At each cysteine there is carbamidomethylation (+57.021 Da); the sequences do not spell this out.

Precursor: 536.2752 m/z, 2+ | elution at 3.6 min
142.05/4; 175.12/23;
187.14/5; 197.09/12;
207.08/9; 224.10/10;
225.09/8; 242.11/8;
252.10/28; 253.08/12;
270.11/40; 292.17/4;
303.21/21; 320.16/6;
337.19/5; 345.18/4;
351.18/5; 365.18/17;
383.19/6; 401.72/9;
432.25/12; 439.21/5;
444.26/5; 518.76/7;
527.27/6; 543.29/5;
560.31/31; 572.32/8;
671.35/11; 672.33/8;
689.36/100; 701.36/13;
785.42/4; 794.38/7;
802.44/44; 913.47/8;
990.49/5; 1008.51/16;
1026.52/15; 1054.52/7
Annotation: y6 (689.36), y5 (560.31), y1 (175.12), y2 (303.21), b4-H2O (365.18), y3 (432.25), y6-H2O (671.35), y6-NH3 (672.33), precursor-H2O²⁺ (527.27), b4 (383.19), y6²⁺ (345.18)
Peptide: VEGPEGAEKR
Probability: 0.98
Modifications: none | Molecular formula: C44H74N14O17 | Error: +0.2 ppm | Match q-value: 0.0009

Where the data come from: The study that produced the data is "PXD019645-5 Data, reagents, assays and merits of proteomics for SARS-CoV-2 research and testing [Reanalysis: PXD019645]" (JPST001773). Proteins were cut into peptides with trypsin. Instrument for these spectra: Orbitrap Fusion Lumos.